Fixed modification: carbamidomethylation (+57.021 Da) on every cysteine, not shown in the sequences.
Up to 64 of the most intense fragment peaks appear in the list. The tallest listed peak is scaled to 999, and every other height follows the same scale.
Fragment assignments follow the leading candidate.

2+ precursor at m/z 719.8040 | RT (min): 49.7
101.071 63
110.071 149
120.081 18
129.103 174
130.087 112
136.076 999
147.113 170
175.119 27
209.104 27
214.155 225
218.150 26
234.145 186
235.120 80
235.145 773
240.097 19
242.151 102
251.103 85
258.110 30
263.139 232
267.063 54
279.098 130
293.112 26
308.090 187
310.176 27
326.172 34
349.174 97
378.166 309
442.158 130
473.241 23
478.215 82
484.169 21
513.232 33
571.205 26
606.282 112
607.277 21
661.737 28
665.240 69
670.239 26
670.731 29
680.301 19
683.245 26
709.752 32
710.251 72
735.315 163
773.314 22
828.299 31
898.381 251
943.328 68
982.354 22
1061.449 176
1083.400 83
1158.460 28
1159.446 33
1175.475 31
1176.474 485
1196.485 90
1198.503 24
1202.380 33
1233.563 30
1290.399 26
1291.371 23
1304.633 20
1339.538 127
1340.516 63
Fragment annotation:
- y1 +K, 147.11
- y2 +S, 234.15
- y3 +N(deam), 349.17
- y4 +E, 478.22
- y5 +Q, 606.28
- y6 +E, 735.32
- y7 +Y, 898.38
- y8 +Y, 1061.45
- y9 +D, 1176.47
- y10 +Y, 1339.54
- b2 +VY, 263.14
- b3 +D, 378.17
- y1-H2O, 129.10
- y1-NH3, 130.09
- y9-H2O, 1158.46
- y9-NH3, 1159.45
- a2, 235.15
- int EQ-H2O, 240.10
- int YD-CO, 251.10
- int EQ, 258.11
- int YD, 279.10
- int YE, 293.11
- int DYYE, 571.21
- imm Q, 101.07
- imm Y, 136.08
Suggested sequence: VYDYYEQEN(deam)SK
Confidence: near certain, 99%
PTMs: deamidation on N9
Explained intensity: 70%
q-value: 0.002
Neutral mass: 1437.593 Da

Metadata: The sample: organism: Ixodes scapularis; material: saliva. Proteins were subjected to digestion with trypsin. Spectra from Q Exactive.